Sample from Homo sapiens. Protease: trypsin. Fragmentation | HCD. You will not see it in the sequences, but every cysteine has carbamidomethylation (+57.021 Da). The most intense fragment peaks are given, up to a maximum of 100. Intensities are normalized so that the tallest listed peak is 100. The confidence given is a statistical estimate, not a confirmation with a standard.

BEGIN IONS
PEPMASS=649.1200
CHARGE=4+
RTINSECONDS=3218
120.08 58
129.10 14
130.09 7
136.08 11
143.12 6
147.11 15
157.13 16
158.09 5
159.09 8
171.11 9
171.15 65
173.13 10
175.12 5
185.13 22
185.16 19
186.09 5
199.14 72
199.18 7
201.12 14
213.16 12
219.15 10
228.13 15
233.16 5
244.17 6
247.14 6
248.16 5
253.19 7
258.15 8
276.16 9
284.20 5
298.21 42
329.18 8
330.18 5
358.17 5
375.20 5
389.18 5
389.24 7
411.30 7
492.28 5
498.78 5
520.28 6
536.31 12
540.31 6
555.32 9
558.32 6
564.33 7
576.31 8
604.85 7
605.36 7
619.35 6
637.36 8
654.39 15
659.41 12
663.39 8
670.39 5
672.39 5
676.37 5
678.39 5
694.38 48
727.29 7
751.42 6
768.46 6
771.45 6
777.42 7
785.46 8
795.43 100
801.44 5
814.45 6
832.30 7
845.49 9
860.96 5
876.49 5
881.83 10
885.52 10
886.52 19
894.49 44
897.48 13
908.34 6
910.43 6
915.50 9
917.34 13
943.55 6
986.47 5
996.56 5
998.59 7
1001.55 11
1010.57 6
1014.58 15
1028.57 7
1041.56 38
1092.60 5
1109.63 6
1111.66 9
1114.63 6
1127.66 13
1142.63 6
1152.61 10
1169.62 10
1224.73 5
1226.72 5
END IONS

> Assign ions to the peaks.
y1 +K	147.11
y2 +E	276.16
y3 +I	389.24
y4 +F	536.31
y5 +T	637.36
y6 +G	694.38
y7 +T	795.43
y8 +V	894.49
y9 +F	1041.56
y10 +Q	1169.62
b2 +VV	199.14
b3 +V	298.21
b4 +L	411.30
b9	768.46
b13	1111.66
b14 +L	1224.73
b15²⁺ +T	663.39
y1-H2O	129.10
y1-NH3	130.09
y2-H2O	258.15
y5-H2O	619.35
y6-H2O	676.37
y7-H2O	777.42
y8-H2O	876.49
y10-NH3	1152.61
y10-H2O²⁺	576.31
b15-H2O²⁺	654.39
a2	171.15
int. LG-CO	143.12
int. AL-CO	157.13
int. LG	171.11
int. TV-CO	173.13
int. AL	185.13
int. VL-CO	185.16
int. TV	201.12
int. VL	213.16
int. FV-CO	219.15
int. VQ	228.13
int. FV	247.14
int. TVQ	329.18
int. VQF	375.20
imm(F)	120.08

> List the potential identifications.
VVVLGSGGVGKSALTVQFVTGTFIEK (very high)

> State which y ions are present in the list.
y1, y2, y3, y4, y5, y6, y7, y8, y9 and y10.

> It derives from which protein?
Ras-related protein Rap-2a (RAP2A, P10114), residues 6 to 31; the same sequence is also encoded elsewhere (other genes: 1).